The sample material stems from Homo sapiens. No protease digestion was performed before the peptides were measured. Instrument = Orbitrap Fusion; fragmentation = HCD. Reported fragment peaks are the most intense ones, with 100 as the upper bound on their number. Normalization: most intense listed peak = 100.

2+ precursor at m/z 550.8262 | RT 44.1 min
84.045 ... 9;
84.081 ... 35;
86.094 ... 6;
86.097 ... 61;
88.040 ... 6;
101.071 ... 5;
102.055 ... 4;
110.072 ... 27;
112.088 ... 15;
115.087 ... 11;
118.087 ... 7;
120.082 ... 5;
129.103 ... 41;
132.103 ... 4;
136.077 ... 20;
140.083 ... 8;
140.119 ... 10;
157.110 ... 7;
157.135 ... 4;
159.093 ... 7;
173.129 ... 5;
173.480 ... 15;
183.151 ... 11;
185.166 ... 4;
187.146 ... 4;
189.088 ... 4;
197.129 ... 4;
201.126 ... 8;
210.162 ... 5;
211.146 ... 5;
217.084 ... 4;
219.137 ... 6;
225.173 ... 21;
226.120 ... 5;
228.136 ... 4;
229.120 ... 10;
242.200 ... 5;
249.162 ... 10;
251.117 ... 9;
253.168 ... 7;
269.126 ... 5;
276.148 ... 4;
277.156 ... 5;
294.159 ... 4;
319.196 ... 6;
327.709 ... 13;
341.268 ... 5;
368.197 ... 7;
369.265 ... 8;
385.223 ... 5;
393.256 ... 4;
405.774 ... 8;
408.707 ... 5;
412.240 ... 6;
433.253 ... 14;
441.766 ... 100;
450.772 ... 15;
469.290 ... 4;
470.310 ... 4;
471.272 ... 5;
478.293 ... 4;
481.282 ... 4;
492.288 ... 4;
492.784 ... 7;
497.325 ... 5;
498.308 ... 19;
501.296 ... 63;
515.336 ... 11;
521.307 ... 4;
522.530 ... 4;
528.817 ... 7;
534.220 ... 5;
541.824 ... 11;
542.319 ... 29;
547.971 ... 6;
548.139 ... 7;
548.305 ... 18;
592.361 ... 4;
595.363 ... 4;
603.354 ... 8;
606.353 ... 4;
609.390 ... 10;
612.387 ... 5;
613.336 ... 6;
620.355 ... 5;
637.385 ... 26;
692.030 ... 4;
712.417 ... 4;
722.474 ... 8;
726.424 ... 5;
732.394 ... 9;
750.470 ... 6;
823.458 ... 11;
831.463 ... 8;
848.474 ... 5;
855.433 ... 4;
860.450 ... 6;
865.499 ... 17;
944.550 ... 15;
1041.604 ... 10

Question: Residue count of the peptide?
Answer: The peptide has 9 residues.

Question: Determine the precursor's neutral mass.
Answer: Take the m/z, subtract 1.00728, multiply what remains by 2, and you get 1099.638 Da.

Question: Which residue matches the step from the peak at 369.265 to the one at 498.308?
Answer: Observed 129.043, residue mass 129.043, matched to glutamate (E).

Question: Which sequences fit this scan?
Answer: RLVERIDTV
Chance of being right: 99%

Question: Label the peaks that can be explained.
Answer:
- 441.766: b7^2
- 86.097: Imm-L/I
- 542.319: precursor-17^2
- 637.385: b5-17
- 498.308: b4
- 865.499: b7-17
- 944.550: y8
- 112.088: Imm-R-17
- 433.253: b7-17^2
- 327.709: b5^2
- 541.824: precursor-18^2
- 732.394: y6
- 84.045: Imm-E-18
- 831.463: y7
- 201.126: y2-18
- 369.265: b3
- 603.354: y5
- 118.087: y1
- 253.168: b2-17
- 219.137: y2
- 88.040: Imm-D
- 750.470: b6-17
- 319.196: b5-17^2
- 341.268: a3
- 242.200: a2
- 385.223: internal-VER
- 102.055: Imm-E
- 481.282: b4-17
- 492.288: b8^2
- 470.310: a4

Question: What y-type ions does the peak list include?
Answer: y1, y2, y5, y6, y7 and y8.

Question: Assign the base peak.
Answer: Ion: b7^2. m/z: 441.766. Corresponds to the first 7 residues (RLVERID), charge 2+.

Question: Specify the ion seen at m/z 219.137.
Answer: Peak m/z 219.137 -> y2: the last 2 residues (TV), charge 1+.